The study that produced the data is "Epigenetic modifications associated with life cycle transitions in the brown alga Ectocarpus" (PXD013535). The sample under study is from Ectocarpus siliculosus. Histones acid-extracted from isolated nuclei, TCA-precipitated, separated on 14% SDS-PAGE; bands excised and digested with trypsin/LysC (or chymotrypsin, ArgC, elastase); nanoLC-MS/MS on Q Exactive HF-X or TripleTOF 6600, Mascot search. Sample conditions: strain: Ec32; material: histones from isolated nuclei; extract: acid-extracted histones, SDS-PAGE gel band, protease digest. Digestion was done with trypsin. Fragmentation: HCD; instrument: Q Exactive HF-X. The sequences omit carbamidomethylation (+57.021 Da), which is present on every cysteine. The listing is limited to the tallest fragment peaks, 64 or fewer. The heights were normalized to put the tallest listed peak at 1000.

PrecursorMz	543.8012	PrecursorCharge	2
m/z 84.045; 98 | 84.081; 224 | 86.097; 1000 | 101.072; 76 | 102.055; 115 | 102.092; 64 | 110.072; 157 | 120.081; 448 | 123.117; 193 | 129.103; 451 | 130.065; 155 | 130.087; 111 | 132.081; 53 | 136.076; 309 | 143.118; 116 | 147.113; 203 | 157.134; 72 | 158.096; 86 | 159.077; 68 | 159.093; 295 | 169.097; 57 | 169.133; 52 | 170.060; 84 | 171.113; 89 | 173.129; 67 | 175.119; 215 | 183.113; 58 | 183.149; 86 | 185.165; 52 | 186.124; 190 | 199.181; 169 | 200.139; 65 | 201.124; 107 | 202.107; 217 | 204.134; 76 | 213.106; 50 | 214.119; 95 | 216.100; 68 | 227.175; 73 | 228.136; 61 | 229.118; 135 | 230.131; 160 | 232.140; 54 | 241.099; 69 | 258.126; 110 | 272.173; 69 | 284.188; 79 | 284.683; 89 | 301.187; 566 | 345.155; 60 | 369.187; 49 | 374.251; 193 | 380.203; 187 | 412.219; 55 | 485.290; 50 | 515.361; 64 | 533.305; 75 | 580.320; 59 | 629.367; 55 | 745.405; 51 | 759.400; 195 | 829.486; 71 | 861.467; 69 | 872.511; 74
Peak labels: 86.097 L/I immonium, 301.187 y_3+, 129.103 y_1-H2O+, 159.093 W immonium, 84.081 K-NH3 immonium, 147.113 y_1+, 186.124 y_2-H2O+, 230.131 a_2+, 130.087 y_1-NH3+, 258.126 b_2+, 204.134 y_2+, 829.486 y_9+, 345.155 b_3+, 629.367 y_7+
Proposed peptide: WASISAAVPGK
Reliability: firm, 99%
Error: +0.8 ppm; Intensity explained: 40%; Bonds covered: 6 of 10; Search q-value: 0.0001; From protein: Heat shock protein 40 (Hsp40, D7FN52); Organism: Ectocarpus siliculosus